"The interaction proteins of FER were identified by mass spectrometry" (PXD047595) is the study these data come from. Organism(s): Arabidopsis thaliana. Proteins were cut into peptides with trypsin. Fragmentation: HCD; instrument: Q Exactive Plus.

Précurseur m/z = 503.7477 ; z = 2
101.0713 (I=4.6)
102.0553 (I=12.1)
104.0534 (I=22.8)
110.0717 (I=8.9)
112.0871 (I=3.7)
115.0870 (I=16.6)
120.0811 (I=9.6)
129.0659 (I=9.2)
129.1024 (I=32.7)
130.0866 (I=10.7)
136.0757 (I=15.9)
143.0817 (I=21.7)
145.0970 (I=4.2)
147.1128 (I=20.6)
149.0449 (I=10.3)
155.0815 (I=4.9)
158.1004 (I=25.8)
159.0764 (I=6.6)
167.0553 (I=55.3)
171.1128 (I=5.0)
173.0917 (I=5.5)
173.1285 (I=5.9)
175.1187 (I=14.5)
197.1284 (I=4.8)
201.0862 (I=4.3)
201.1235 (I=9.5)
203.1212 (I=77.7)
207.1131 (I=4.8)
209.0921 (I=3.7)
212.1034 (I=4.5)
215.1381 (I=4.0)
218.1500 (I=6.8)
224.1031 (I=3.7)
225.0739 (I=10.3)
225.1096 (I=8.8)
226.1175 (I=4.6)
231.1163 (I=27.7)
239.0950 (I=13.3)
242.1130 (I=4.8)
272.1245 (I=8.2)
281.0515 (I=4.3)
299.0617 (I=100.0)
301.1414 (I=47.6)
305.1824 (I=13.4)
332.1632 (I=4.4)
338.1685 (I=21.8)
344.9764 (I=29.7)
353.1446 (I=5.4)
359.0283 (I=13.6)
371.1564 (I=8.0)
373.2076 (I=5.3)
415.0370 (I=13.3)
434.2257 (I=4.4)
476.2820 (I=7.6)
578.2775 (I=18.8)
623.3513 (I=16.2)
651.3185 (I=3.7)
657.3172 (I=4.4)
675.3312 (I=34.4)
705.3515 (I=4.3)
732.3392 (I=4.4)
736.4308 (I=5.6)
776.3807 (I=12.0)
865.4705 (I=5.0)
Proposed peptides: {"MVTPGSESAK": "99%"}
PTMs: none; Chemical formula: C41H71N11O16S; Mass error: +0.7 ppm; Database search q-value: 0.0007; Species: Arabidopsis thaliana; Specificity: one end was not made by the enzyme; Residues whose order the peaks leave open: M1-V2, G5-S6
Identified fragments:
- y1+ +K, 147.1128
- y2+ +A, 218.1500
- y3+ +S, 305.1824
- y4+ +E, 434.2257
- y6+ +GS, 578.2775
- y7+ +P, 675.3312
- y7++, 338.1685
- y8+ +T, 776.3807
- b2+ +MV, 231.1163
- b3+ +T, 332.1632
- y1-H2O+, 129.1024
- y1-NH3+, 130.0866
- y2-NH3+, 201.1235
- y7-H2O+, 657.3172
- a2+, 203.1212
- internal-PGS-H2O, 224.1031
- internal-PGS, 242.1130
- internal-PGSE, 371.1564
- E immonium, 102.0553
- M immonium, 104.0534